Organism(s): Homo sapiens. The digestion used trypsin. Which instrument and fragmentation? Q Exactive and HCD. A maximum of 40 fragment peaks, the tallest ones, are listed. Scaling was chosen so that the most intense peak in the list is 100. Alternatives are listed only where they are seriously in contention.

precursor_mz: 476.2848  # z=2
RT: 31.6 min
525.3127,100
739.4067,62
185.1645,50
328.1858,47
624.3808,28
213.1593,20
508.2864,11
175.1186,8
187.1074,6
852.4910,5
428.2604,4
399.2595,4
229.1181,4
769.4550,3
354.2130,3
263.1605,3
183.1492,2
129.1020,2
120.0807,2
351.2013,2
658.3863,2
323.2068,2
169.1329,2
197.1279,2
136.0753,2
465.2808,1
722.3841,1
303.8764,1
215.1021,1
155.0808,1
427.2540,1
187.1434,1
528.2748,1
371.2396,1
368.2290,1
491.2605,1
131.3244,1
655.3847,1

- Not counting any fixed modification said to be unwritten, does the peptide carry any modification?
  Modifications to report: none.

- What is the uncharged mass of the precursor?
  950.555 Da = 2 × (m/z − 1.00728).

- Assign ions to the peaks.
  - 155.0808: internal PG
- 169.1329: internal VP-CO
- 175.1186: y1
- 185.1645: a2
- 187.1074: internal DV-CO
- 197.1279: internal VP
- 213.1593: b2
- 215.1021: internal DV
- 229.1181: internal ID
- 263.1605: y5^2
- 328.1858: b3
- 351.2013: internal VPGP
- 354.2130: y3-NH3
- 371.2396: y3
- 399.2595: a4
- 427.2540: b4
- 428.2604: y4
- 508.2864: y5-NH3
- 525.3127: y5
- 624.3808: y6
- 722.3841: y7-NH3
- 739.4067: y7
- 852.4910: y8

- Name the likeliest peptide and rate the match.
  * VIDVPGPVR - 0.99

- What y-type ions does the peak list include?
  y1, y3, y4, y5, y6, y7 and y8.

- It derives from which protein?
  Titin (TTN, Q8WZ42), residues 14013 to 14021.

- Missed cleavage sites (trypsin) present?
  It has none.

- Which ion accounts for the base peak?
  The ion y5 gives the peak at m/z 525.3127; it corresponds to the last 5 residues (PGPVR), charge 1+.